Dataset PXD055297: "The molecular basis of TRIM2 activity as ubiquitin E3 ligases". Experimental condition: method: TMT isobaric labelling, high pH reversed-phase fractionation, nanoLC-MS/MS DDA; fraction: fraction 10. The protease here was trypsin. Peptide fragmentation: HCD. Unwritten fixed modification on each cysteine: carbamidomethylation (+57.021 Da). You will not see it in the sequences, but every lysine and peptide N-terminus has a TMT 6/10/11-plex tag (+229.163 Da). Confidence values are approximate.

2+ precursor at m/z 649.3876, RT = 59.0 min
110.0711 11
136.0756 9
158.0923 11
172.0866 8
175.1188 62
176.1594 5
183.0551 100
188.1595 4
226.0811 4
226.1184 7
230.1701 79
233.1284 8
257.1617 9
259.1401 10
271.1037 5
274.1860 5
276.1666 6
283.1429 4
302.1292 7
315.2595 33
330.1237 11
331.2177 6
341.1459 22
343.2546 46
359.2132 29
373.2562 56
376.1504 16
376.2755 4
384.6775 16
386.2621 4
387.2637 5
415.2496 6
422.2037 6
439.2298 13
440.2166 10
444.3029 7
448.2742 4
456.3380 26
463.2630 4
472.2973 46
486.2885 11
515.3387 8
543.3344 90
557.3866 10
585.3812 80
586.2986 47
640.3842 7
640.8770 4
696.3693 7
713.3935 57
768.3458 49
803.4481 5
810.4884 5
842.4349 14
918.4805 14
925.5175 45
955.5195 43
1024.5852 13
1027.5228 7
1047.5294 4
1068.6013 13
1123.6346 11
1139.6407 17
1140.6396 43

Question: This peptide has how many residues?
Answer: It contains 9 residues.

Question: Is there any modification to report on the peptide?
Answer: No, none.

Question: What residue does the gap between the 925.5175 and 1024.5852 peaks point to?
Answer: The peaks are 99.0677 apart, matching valine (V) with residue mass 99.0684.

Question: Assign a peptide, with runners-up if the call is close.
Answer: ILEPQDVVR
P(correct): 0.99

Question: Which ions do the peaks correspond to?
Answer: 175.1188 -> y1+ +R; 274.1860 -> y2+ +V; 373.2562 -> y3+ +V; 713.3935 -> y6+ +PQD; 842.4349 -> y7+ +E; 955.5195 -> y8+ +L; 343.2546 -> b1+ +I; 456.3380 -> b2+ +L; 585.3812 -> b3+ +E; 810.4884 -> b5+ +PQ; 925.5175 -> b6+ +D; 1024.5852 -> b7+ +V; 158.0923 -> y1-NH3+; 257.1617 -> y2-NH3+; 696.3693 -> y6-NH3+; 315.2595 -> a1+; 557.3866 -> a3+; 640.3842 -> precursor-H2O++; 640.8770 -> precursor-NH3++; 226.1184 -> internal PQ; 341.1459 -> internal PQD; 440.2166 -> internal PQDV; 230.1701 -> intact tag